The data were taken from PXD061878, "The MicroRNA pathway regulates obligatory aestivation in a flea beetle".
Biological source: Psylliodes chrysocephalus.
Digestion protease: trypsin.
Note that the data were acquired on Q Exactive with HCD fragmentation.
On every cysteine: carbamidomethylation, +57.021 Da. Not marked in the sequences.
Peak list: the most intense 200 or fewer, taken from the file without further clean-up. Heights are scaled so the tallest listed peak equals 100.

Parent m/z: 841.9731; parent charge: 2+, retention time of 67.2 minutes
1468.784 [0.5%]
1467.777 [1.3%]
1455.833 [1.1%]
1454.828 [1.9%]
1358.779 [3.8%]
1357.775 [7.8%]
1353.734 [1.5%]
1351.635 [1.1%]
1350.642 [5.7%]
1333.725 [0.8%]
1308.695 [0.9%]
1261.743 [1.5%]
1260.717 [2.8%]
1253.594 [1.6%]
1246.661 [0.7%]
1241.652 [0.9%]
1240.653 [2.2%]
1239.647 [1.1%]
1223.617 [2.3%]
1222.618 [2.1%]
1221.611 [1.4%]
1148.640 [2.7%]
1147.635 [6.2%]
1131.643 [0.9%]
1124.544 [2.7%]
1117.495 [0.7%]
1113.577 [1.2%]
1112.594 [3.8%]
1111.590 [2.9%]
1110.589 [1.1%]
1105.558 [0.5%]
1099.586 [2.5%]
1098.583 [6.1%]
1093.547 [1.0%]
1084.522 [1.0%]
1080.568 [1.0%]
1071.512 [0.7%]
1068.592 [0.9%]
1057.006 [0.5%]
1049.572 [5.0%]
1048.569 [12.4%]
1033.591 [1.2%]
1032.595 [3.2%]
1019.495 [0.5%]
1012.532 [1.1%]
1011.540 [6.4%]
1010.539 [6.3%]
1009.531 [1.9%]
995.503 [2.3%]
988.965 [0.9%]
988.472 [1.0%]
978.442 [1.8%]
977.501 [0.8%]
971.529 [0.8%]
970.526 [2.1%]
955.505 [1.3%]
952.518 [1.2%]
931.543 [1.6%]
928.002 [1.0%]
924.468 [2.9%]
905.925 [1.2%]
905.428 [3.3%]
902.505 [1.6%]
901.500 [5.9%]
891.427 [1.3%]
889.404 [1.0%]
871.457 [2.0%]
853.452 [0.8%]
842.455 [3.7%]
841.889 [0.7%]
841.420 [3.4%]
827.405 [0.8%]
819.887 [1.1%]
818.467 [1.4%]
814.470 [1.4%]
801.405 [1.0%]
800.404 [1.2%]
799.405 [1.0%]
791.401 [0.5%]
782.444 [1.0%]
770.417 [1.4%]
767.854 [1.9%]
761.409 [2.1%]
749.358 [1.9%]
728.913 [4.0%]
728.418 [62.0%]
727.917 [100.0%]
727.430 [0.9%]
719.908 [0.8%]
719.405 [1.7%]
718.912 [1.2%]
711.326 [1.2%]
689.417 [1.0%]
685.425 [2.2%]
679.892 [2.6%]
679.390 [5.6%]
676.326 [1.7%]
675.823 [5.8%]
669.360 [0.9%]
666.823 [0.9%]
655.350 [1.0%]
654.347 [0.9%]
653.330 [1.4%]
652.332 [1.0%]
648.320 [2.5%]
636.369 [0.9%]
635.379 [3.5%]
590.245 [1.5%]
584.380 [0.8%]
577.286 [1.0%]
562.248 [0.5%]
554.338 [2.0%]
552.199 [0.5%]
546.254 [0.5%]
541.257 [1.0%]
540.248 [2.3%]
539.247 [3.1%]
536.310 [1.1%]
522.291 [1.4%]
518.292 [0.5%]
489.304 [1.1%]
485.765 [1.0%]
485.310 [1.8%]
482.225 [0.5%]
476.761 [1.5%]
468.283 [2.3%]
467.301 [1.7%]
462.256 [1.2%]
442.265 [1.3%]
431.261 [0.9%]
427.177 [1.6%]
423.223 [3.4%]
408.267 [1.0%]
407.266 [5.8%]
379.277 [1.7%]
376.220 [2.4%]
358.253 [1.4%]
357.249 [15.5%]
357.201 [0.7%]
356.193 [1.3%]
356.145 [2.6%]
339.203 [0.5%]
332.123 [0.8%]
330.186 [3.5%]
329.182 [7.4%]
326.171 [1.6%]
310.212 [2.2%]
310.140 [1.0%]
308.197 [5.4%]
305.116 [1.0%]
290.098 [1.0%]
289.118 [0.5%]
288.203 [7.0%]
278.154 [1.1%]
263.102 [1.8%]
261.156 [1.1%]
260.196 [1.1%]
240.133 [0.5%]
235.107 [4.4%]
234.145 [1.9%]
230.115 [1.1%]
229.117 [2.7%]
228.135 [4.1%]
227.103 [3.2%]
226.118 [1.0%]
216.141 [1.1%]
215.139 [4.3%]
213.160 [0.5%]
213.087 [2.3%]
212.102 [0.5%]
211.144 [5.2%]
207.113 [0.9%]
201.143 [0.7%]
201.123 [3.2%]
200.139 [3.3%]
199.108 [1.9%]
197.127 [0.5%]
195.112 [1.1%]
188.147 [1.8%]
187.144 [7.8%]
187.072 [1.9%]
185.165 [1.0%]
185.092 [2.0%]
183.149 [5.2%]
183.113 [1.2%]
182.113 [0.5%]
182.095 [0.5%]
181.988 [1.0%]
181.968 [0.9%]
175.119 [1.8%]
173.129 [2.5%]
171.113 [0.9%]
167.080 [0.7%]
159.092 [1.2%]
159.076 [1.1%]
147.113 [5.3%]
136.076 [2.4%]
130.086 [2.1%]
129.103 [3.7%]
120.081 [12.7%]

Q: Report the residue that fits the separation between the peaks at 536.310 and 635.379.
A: The peaks are 99.069 apart, matching valine (V) with residue mass 99.068.

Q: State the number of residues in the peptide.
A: 15 residues.

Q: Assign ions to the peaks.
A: 147.11 = y1 +K; 260.20 = y2 +I; 357.25 = y3 +P; 485.31 = y4 +Q; 584.38 = y5 +V; 685.43 = y6 +T; 814.47 = y7 +E; 901.50 = y8 +S; 1048.57 = y9 +F; 1147.64 = y10 +V; 1260.72 = y11 +L; 1357.78 = y12 +P; 679.39 = y12^2; 1454.83 = y13 +P; 727.92 = y13^2; 229.12 = b2 +ID; 326.17 = b3 +P; 423.22 = b4 +P; 536.31 = b5 +L; 635.38 = b6 +V; 782.44 = b7 +F; 129.10 = y1-H2O; 130.09 = y1-NH3; 467.30 = y4-H2O; 468.28 = y4-NH3; 718.91 = y13-H2O^2; 719.41 = y13-NH3^2; 1308.70 = b12-H2O; 201.12 = a2; 183.15 = internal PL-CO; 185.09 = internal DP-CO; 185.17 = internal LV-CO; 195.11 = internal PP; 200.14 = internal VQ-CO; 207.11 = internal FS-CO; 211.14 = internal PL; 213.09 = internal DP; 213.16 = internal LV; 226.12 = internal QP; 228.14 = internal VQ; 235.11 = internal FS; 308.20 = internal PPL; 310.14 = internal DPP; 310.21 = internal PLV; 329.18 = internal TVQ; 339.20 = internal QPI; 407.27 = internal PPLV; 554.34 = internal PPLVF; 120.08 = imm. F; 201.14 = internal VQ-CO+i; 330.19 = internal TVQ+i; 358.25 = y3+i; 408.27 = internal PPLV+i; 679.89 = y12^2+i; 719.91 = y13-NH3^2+i; 728.42 = y13^2+i; 728.91 = y13^2+2i; 902.51 = y8+i; 1049.57 = y9+i; 1148.64 = y10+i; 1358.78 = y12+i; 1455.83 = y13+i

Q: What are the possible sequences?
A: IDPPLVFSETVQPIK
Confidence: confident, 99%

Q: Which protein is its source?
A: Peptidase S1 domain-containing protein (PSYICH_LOCUS10855, A0A9P0D529), residues 118 to 132 (shared; other genes: 2).

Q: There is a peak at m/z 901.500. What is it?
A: m/z 901.500 is identified as y8, representing the last 8 residues (SETVQPIK), charge 1+.